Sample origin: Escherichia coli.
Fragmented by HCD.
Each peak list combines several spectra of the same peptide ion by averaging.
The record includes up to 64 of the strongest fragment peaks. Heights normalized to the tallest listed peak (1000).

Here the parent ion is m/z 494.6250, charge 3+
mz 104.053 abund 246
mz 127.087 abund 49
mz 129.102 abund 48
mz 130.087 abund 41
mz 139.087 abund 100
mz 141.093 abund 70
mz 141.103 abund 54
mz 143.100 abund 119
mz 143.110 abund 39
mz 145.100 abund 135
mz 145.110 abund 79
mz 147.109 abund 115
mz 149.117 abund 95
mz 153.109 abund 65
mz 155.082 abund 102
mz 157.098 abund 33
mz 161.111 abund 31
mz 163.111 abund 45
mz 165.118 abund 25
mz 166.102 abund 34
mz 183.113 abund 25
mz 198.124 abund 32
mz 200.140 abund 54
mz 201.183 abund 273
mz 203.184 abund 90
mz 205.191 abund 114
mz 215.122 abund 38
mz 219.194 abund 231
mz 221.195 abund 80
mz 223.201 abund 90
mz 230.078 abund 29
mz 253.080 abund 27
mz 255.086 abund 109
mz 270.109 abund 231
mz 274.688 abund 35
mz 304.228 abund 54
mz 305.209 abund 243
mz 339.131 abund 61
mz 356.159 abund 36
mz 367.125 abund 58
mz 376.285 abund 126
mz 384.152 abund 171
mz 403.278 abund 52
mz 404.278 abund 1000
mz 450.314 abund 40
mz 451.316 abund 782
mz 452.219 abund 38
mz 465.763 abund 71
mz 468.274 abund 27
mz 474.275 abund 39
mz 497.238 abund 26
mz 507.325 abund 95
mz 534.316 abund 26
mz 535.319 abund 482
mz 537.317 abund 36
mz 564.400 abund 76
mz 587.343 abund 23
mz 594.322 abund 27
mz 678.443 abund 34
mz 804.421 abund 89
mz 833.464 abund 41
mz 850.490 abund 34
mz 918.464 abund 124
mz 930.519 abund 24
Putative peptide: (+304.21)-VMPGDNIK(+304.21)
ID confidence: almost certain
Mods: an iTRAQ 8-plex tag on the N-terminus and an iTRAQ 8-plex tag on K8 | Molecular formula: C51[13C]14H112N16[15N]2O18S | Calculated monoisotopic mass: 1480.8533 Da | Cleavages seen: 6 of 7 | Order taken from the database: G4-D5
Annotation:
mz 104.053 abund 246 <imm(M)>
mz 127.087 abund 49 <internal-PG-28>
mz 129.102 abund 48 <none>
mz 130.087 abund 41 <none>
mz 139.087 abund 100 <none>
mz 141.093 abund 70 <none>
mz 141.103 abund 54 <none>
mz 143.100 abund 119 <none>
mz 143.110 abund 39 <none>
mz 145.100 abund 135 <none>
mz 145.110 abund 79 <none>
mz 147.109 abund 115 <none>
mz 149.117 abund 95 <none>
mz 153.109 abund 65 <none>
mz 155.082 abund 102 <internal-PG>
mz 157.098 abund 33 <none>
mz 161.111 abund 31 <none>
mz 163.111 abund 45 <none>
mz 165.118 abund 25 <none>
mz 166.102 abund 34 <none>
mz 183.113 abund 25 <none>
mz 198.124 abund 32 <none>
mz 200.140 abund 54 <none>
mz 201.183 abund 273 <none>
mz 203.184 abund 90 <none>
mz 205.191 abund 114 <none>
mz 215.122 abund 38 <none>
mz 219.194 abund 231 <none>
mz 221.195 abund 80 <none>
mz 223.201 abund 90 <none>
mz 230.078 abund 29 <internal-DN>
mz 253.080 abund 27 <none>
mz 255.086 abund 109 <none>
mz 270.109 abund 231 <internal-PGD>
mz 274.688 abund 35 <none>
mz 304.228 abund 54 <none>
mz 305.209 abund 243 <intact tag>
mz 339.131 abund 61 <none>
mz 356.159 abund 36 <none>
mz 367.125 abund 58 <none>
mz 376.285 abund 126 <a1>
mz 384.152 abund 171 <internal-PGDN>
mz 403.278 abund 52 <none>
mz 404.278 abund 1000 <b1>
mz 450.314 abund 40 <none>
mz 451.316 abund 782 <y1>
mz 452.219 abund 38 <none>
mz 465.763 abund 71 <y6-17^2+>
mz 468.274 abund 27 <none>
mz 474.275 abund 39 <y6^2+>
mz 497.238 abund 26 <internal-PGDNI>
mz 507.325 abund 95 <a2>
mz 534.316 abund 26 <none>
mz 535.319 abund 482 <b2>
mz 537.317 abund 36 <none>
mz 564.400 abund 76 <y2>
mz 587.343 abund 23 <none>
mz 594.322 abund 27 <none>
mz 678.443 abund 34 <y3>
mz 804.421 abund 89 <b5>
mz 833.464 abund 41 <y5-17>
mz 850.490 abund 34 <y5>
mz 918.464 abund 124 <b6>
mz 930.519 abund 24 <y6-17>